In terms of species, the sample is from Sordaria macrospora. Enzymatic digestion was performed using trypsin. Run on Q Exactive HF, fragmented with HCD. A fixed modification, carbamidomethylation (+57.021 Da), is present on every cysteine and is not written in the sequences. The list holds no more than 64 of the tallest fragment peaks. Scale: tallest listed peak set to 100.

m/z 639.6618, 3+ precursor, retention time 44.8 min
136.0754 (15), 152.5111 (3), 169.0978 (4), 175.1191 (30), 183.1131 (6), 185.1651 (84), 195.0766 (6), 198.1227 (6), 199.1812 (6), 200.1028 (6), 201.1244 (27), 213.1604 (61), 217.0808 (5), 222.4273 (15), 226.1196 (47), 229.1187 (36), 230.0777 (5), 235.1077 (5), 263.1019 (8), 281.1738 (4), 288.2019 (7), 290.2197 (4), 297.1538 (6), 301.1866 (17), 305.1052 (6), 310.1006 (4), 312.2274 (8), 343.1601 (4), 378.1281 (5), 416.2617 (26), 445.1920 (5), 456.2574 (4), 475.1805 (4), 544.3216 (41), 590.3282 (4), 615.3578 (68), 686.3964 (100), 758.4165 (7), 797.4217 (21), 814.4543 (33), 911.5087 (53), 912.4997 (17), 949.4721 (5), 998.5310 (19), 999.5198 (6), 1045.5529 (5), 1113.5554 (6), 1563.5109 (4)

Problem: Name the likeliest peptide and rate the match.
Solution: LVVETDFDSPQAAQQIR (99%)

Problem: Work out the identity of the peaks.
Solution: 175.1191 y1, 185.1651 a2, 198.1227 internal PQ-CO, 200.1028 internal QA, 201.1244 internal VE-CO, 213.1604 b2, 217.0808 internal TD, 226.1196 internal PQ, 229.1187 internal VE, 235.1077 internal DF-CO, 263.1019 internal DF, 288.2019 y2, 297.1538 internal PQA, 312.2274 b3, 378.1281 internal DFD, 416.2617 y3, 445.1920 internal VETD, 456.2574 y8²⁺, 544.3216 y4, 615.3578 y5, 686.3964 y6, 797.4217 y7-NH3, 814.4543 y7, 911.5087 y8, 998.5310 y9, 1113.5554 y10